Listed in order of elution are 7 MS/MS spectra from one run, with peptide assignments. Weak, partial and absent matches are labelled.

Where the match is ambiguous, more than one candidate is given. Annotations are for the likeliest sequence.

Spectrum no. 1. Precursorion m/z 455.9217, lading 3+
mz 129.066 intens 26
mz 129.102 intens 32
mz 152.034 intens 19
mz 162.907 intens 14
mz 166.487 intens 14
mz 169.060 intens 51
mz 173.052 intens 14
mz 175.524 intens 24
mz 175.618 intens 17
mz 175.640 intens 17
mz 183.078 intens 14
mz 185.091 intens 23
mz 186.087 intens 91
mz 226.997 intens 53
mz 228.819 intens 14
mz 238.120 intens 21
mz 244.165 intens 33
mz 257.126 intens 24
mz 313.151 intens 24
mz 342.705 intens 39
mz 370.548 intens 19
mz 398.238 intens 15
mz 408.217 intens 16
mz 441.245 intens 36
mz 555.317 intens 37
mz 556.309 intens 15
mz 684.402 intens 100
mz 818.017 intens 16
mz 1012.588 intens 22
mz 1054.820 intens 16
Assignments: 684.402 is y6+, 186.087 is b2+, 169.060 is b2-NH3+, 342.705 is y6++, 555.317 is y11++, 441.245 is internal PSQK, 244.165 is y2+, 129.102 is y1-H2O+, 129.066 is internal AG, 257.126 is b3+, 313.151 is internal PSQ, 185.091 is internal PS, 1012.588 is y10+, 370.548 is y11+++
Plausible peptides:
1. GQAPSAGLPSQKPK, 0.90

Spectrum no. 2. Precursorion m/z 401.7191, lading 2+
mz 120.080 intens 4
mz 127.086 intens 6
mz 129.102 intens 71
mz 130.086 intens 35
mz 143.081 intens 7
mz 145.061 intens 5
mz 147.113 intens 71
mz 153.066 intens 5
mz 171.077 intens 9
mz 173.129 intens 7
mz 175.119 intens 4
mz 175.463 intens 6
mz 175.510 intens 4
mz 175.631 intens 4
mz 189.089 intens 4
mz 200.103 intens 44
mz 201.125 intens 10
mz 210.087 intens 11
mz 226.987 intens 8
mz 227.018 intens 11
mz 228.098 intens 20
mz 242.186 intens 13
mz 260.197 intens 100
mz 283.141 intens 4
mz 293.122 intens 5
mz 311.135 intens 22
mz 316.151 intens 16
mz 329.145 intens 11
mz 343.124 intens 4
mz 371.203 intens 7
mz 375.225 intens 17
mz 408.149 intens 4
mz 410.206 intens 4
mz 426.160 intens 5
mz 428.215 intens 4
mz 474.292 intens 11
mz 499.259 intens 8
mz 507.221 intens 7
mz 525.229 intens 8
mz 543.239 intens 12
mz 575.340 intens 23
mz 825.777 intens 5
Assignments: 260.197 is y2+, 147.113 is y1+, 129.102 is y1-H2O+, 130.086 is y1-NH3+, 311.135 is b3-H2O+, 375.225 is y3+, 242.186 is y2-H2O+, 543.239 is b5+, 329.145 is b3+, 474.292 is y4+, 525.229 is b5-H2O+, 428.215 is b4+, 410.206 is b4-H2O+
Plausible peptides:
1. (carb)-GDIVDIK, 0.55
2. EINADIK, 0.20
3. something unlisted, 0.25
The evidence is split between these peptides.

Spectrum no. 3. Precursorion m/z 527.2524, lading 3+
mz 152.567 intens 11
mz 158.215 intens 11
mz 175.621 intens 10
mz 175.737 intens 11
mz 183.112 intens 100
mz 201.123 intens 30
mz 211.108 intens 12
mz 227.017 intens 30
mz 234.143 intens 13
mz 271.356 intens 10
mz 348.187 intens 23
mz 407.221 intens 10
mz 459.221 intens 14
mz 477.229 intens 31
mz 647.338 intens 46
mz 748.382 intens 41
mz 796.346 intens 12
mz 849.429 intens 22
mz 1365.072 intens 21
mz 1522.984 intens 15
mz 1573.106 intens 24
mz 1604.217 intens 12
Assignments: 647.338 is y6+, 748.382 is y7+, 477.229 is y4+, 201.123 is a2+, 348.187 is y3+, 849.429 is y8+, 459.221 is y4-H2O+, 234.143 is y2+, 211.108 is b2-H2O+
Plausible peptides:
1. EVDGTTQTTGIENSK, 0.90

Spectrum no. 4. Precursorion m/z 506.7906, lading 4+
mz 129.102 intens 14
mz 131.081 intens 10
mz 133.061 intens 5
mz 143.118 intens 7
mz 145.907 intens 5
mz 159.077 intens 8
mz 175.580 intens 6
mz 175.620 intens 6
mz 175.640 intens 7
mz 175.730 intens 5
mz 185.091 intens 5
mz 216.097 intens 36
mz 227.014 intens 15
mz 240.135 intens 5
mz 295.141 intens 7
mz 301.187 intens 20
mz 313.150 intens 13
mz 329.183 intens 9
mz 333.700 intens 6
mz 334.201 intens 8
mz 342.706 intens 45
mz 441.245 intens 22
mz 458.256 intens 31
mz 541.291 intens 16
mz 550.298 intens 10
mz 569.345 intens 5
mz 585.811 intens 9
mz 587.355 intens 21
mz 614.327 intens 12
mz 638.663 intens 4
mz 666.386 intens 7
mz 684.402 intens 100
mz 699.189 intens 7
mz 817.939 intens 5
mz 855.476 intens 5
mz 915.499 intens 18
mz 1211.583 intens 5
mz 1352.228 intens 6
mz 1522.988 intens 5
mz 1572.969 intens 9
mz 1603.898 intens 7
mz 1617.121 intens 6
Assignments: 684.402 is y6+, 342.706 is y6++, 216.097 is internal SQ, 458.256 is b9++, 441.245 is internal PSQK, 587.355 is y5+, 915.499 is b9+, 541.291 is b11-H2O++, 129.102 is y1-H2O+, 313.150 is internal PSQ, 614.327 is b13++, 550.298 is b11++, 131.081 is internal SA-CO, 329.183 is internal SAGL, 585.811 is b12++, 159.077 is internal SA, 295.141 is internal PSQ-H2O, 666.386 is y6-H2O+, 333.700 is y6-H2O++, 185.091 is internal PS, 569.345 is y5-H2O+, 817.939 is b17-H2O++
Plausible peptides:
1. PPTLIHGQAPSAGLPSQKPK, 0.90

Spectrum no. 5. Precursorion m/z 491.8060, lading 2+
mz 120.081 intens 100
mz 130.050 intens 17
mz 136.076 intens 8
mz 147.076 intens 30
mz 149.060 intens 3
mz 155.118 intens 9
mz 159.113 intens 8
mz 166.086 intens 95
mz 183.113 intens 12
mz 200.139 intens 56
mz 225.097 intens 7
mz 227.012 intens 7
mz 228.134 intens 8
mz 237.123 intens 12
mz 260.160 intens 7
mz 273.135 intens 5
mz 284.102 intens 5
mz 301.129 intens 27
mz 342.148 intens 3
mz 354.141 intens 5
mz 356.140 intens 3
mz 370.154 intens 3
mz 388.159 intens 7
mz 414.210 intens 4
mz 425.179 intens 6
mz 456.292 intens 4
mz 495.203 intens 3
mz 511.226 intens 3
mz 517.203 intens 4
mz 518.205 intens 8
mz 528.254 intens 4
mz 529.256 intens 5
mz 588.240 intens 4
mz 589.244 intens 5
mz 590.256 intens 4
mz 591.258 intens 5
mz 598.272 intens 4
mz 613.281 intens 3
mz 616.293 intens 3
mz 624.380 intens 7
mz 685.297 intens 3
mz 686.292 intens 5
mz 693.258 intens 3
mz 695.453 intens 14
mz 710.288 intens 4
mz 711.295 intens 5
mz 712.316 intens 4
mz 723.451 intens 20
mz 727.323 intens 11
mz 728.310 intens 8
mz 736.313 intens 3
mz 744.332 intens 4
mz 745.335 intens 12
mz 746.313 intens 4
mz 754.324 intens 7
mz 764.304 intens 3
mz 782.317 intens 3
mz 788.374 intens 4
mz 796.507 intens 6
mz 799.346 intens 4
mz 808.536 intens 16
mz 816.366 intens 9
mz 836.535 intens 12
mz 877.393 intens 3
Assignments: 147.076 is y1+, 723.451 is b7+, 130.050 is y1-NH3+, 808.536 is a8+, 695.453 is a7+, 836.535 is b8+, 159.113 is a2+, 260.160 is y2+, 624.380 is b6+, 796.507 is y7+, 456.292 is b4+
Plausible peptides:
1. SVLRPAVLQ, 0.98

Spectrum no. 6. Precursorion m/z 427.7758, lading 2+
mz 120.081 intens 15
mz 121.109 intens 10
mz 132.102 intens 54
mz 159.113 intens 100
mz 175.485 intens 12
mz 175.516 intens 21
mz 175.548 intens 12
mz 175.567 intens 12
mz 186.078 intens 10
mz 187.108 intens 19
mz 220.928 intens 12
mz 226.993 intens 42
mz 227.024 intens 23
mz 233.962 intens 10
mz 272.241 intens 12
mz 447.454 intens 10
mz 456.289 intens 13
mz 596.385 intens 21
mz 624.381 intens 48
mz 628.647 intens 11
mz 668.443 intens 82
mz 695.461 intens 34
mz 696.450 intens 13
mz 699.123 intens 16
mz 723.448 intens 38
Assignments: 159.113 is a2+, 668.443 is y6+, 132.102 is y1+, 624.381 is b6+, 723.448 is b7+, 596.385 is a6+, 187.108 is b2+, 456.289 is b4+
Plausible peptides:
1. SVLRPAVL, 0.95

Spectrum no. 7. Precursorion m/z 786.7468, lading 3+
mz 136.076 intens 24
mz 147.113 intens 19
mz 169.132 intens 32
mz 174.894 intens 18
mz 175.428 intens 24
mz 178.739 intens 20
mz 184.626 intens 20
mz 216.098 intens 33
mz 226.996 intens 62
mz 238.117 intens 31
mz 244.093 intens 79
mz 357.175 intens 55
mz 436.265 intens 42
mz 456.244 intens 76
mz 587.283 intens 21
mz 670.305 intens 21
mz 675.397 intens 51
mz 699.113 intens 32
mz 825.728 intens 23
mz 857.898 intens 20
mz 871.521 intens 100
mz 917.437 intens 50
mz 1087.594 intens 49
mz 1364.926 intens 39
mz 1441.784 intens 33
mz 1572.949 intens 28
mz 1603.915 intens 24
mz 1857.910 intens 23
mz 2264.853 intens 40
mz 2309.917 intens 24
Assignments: 871.521 is y9+, 244.093 is b2+, 456.244 is b4+, 357.175 is b3+, 675.397 is y7+, 917.437 is b8+, 1087.594 is y11+, 436.265 is y9++, 1441.784 is y15+, 216.098 is a2+, 587.283 is b5+, 147.113 is y1+
Plausible peptides:
1. (cam)-ADIVMTQTPASVSEPVGGTVTIK, 0.40
2. something unlisted, 0.60

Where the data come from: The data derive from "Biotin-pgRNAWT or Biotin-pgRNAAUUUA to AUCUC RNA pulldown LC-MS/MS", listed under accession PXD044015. Origin (species): Homo sapiens. The study looked for host proteins that bind hepatitis B virus pregenomic RNA (pgRNA) and control its nuclear export. Sample conditions: material: cell lysate; extract: RNA pulldown eluate (biotinylated pgRNA bait). The proteins were cleaved with trypsin. Run on Orbitrap Exploris 480, fragmented with HCD.